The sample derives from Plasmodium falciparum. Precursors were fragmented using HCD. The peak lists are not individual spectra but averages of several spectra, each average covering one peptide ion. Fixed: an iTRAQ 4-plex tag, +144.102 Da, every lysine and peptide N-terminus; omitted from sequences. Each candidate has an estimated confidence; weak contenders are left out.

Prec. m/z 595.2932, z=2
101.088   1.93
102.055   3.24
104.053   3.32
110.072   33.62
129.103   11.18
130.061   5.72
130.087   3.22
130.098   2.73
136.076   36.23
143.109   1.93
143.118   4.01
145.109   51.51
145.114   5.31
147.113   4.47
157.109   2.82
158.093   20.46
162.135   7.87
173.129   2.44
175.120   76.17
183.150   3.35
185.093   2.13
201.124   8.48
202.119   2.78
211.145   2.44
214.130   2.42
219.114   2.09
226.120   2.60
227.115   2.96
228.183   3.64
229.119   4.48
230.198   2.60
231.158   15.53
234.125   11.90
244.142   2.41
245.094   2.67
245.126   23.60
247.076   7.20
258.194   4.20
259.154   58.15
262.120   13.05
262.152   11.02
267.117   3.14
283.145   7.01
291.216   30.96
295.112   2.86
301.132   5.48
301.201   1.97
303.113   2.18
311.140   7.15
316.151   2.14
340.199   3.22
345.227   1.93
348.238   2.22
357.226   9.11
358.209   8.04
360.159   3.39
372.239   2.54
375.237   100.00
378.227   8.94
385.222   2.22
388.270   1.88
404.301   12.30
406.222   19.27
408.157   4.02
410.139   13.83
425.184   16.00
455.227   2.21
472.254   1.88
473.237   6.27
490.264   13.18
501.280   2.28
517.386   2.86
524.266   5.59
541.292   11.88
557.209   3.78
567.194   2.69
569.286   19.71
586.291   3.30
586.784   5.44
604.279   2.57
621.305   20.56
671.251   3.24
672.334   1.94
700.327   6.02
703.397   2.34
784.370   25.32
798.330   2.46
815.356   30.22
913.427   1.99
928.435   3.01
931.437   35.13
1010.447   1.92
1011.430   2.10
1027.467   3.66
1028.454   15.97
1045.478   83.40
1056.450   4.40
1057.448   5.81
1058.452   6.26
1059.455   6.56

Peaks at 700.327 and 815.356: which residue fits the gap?
Delta = 115.029; match: aspartate (D) (residue mass 115.027).

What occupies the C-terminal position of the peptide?
Arginine (R).

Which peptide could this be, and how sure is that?
NFYMDLSR, probability 99%

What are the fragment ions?
375.237 (y3), 175.120 (y1), 259.154 (b1), 145.109 (intact tag), 136.076 (imm Y), 931.437 (y7), 815.356 (b5), 784.370 (y6), 245.126 (y2-NH3), 621.305 (y5), 158.093 (y1-NH3), 569.286 (b3), 406.222 (b2), 231.158 (a1), 410.139 (internal YMD), 490.264 (y4), 541.292 (a3), 262.152 (y2), 357.226 (y3-H2O), 378.227 (a2), 201.124 (internal LS), 358.209 (y3-NH3), 247.076 (internal MD), 311.140 (internal FY), 283.145 (internal FY-CO), 473.237 (y4-NH3), 700.327 (b4), 586.784 (p-NH3^2), 229.119 (internal DL), 557.209 (internal FYMD), 360.159 (internal MDL), 104.053 (imm M), 586.291 (p-H2O^2), 267.117 (internal YM-CO), 928.435 (b6), 295.112 (internal YM), 157.109 (y1-H2O), 604.279 (y5-NH3), 798.330 (b5-NH3), 173.129 (internal LS-CO), 244.142 (y2-H2O), 316.151 (internal DLS), 913.427 (y7-H2O), 672.334 (a4), 472.254 (y4-H2O)

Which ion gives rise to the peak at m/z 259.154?
m/z 259.154 is due to b1, that is, the first residue (N), charge 1+.

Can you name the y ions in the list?
y1, y2, y3, y4, y5, y6 and y7.

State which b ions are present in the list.
b1, b2, b3, b4, b5 and b6.